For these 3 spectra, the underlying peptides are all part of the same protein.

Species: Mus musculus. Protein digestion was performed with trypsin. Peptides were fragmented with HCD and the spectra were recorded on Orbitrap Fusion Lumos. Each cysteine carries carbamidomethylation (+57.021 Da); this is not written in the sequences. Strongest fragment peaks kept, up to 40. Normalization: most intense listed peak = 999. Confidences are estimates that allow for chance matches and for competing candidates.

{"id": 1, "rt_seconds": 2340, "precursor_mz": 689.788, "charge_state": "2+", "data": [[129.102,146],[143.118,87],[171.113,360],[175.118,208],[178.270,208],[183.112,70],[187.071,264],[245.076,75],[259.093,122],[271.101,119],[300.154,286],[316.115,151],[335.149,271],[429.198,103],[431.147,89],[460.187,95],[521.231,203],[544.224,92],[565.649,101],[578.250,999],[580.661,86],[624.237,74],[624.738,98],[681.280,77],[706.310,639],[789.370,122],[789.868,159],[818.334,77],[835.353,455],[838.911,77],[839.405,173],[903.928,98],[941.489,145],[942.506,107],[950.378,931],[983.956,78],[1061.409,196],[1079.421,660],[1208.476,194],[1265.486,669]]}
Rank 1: LGEEDEQGWCR
P(correct): 0.99
Also possible: nothing close
Fragment annotation: a_2 143.118, b_2 171.113, y_1 175.118, internal-GE 187.071, internal-ED 245.076, internal-EE 259.093, b_3 300.154, internal-GEE 316.115, y_2 335.149, b_4 429.198, y_3 521.231, b_5 544.224, y_4 578.250, y_10-H2O++ 624.237, y_10-NH3++ 624.738, parent-NH3++ 681.280, y_5 706.310, y_6 835.353, y_7 950.378, y_8-H2O 1061.409, y_8 1079.421, y_9 1208.476, y_10 1265.486

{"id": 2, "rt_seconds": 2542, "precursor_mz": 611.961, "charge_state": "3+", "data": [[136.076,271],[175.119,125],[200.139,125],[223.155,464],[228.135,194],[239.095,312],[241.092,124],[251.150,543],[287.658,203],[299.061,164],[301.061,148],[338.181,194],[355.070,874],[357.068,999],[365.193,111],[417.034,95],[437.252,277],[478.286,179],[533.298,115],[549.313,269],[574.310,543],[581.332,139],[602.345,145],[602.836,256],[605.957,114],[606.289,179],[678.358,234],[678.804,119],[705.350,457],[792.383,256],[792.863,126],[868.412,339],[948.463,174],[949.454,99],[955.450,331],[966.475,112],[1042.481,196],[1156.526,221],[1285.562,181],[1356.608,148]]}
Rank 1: HLNLAENSSYMHVYR
P(correct): 0.99
Also possible: nothing close
Fragment annotation: immonium Y 136.076, y_1 175.119, internal-LN-CO 200.139, a_2 223.155, internal-LN 228.135, b_2 251.150, y_4++ 287.658, y_2 338.181, b_3 365.193, y_3 437.252, b_4 478.286, b_5 549.313, y_4 574.310, parent-H2O+++ 605.957, parent-NH3+++ 606.289, b_6 678.358, y_11++ 678.804, y_5 705.350, y_6 868.412, b_9-H2O 948.463, y_7 955.450, b_9 966.475, y_8 1042.481, y_9 1156.526, y_10 1285.562, y_11 1356.608

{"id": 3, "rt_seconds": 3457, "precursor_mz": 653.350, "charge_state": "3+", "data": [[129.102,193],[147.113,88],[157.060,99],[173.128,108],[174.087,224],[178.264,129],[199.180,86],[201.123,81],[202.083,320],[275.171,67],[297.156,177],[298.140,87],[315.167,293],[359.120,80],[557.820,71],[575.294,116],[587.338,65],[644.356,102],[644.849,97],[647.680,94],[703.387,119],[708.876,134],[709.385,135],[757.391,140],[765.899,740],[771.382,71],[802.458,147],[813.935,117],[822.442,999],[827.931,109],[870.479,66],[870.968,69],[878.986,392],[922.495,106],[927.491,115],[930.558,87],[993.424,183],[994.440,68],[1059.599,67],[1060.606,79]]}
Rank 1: NSLLNEDLEKVKNWQK
P(correct): 0.99
Also possible: nothing close
Fragment annotation: y_1-H2O 129.102, y_1 147.113, internal-SL-CO 173.128, a_2 174.087, internal-SL 201.123, b_2 202.083, y_2 275.171, b_3-H2O 297.156, b_3-NH3 298.140, b_3 315.167, internal-NED 359.120, y_4 575.294, y_10++ 644.356, parent-NH3+++ 647.680, y_5 703.387, y_11++ 708.876, y_12-NH3++ 757.391, y_12++ 765.899, y_6 802.458, y_13-NH3++ 813.935, y_13++ 822.442, y_14-NH3++ 870.479, y_14++ 878.986, y_15++ 922.495, y_7 930.558, y_8 1059.599, y_8 M+1 1060.606

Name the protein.
Protein kinase C and casein kinase substrate in neurons protein 1 (Pacsin1, Q61644).

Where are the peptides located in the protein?
NSLLNEDLEKVKNWQK (100-115), HLNLAENSSYMHVYR (252-266), LGEEDEQGWCR (412-422).

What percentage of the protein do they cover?
Residues covered: 42; residues in the protein: 441; coverage: 10%.